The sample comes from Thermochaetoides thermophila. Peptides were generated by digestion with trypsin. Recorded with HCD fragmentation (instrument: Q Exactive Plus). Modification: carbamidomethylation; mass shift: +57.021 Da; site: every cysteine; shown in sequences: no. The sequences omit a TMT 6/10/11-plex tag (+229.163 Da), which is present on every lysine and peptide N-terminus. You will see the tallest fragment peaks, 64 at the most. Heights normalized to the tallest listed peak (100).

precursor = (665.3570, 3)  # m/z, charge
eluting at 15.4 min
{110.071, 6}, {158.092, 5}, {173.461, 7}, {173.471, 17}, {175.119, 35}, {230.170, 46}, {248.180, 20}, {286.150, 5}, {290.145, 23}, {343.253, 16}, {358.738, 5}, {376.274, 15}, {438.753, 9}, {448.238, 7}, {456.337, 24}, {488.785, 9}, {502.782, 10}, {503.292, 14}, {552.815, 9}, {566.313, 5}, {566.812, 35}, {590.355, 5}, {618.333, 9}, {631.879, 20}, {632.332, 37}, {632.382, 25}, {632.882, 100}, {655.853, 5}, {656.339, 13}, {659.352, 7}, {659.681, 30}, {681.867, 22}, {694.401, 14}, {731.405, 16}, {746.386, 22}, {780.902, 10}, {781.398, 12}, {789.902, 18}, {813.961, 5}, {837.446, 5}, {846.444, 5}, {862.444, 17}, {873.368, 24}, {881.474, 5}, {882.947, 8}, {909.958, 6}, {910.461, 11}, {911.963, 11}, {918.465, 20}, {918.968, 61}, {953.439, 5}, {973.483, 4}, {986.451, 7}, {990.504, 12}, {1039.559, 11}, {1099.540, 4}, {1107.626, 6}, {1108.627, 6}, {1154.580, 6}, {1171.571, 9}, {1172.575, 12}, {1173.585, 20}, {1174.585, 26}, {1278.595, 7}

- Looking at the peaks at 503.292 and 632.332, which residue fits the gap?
  Spacing 129.040 -> glutamate (E), residue mass 129.043.

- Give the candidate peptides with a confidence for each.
  KECQQMVESLQR [secure]

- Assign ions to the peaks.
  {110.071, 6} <?>, {158.092, 5} <y1-NH3>, {173.461, 7} <?>, {173.471, 17} <?>, {175.119, 35} <y1>, {230.170, 46} <intact tag>, {248.180, 20} <?>, {286.150, 5} <y2-NH3>, {290.145, 23} <?>, {343.253, 16} <?>, {358.738, 5} <b2++>, {376.274, 15} <?>, {438.753, 9} <b3++>, {448.238, 7} <?>, {456.337, 24} <?>, {488.785, 9} <?>, {502.782, 10} <b4++>, {503.292, 14} <y4>, {552.815, 9} <?>, {566.313, 5} <?>, {566.812, 35} <b5++>, {590.355, 5} <?>, {618.333, 9} <?>, {631.879, 20} <?>, {632.332, 37} <y5>, {632.382, 25} <?>, {632.882, 100} <?>, {655.853, 5} <?>, {656.339, 13} <?>, {659.352, 7} <parent-H2O+++>, {659.681, 30} <parent-NH3+++>, {681.867, 22} <b7++>, {694.401, 14} <?>, {731.405, 16} <y6>, {746.386, 22} <b8++>, {780.902, 10} <b9-H2O++>, {781.398, 12} <b9-H2O++ isotope>, {789.902, 18} <b9++>, {813.961, 5} <?>, {837.446, 5} <b10-H2O++>, {846.444, 5} <b10++>, {862.444, 17} <y7>, {873.368, 24} <?>, {881.474, 5} <?>, {882.947, 8} <?>, {909.958, 6} <?>, {910.461, 11} <?>, {911.963, 11} <?>, {918.465, 20} <?>, {918.968, 61} <?>, {953.439, 5} <?>, {973.483, 4} <y8-NH3>, {986.451, 7} <?>, {990.504, 12} <y8>, {1039.559, 11} <?>, {1099.540, 4} <?>, {1107.626, 6} <?>, {1108.627, 6} <?>, {1154.580, 6} <?>, {1171.571, 9} <?>, {1172.575, 12} <?>, {1173.585, 20} <?>, {1174.585, 26} <?>, {1278.595, 7} <y10>

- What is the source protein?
  Vacuolar protein sorting-associated protein 1 (CTHT_0061810, G0SFF0, Chaetomium thermophilum), residues 678 to 689.

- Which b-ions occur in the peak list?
  b2, b3, b4, b5, b7, b8, b9 and b10.

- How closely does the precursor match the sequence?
  Error +0.1 ppm vs. calculated m/z 665.3570.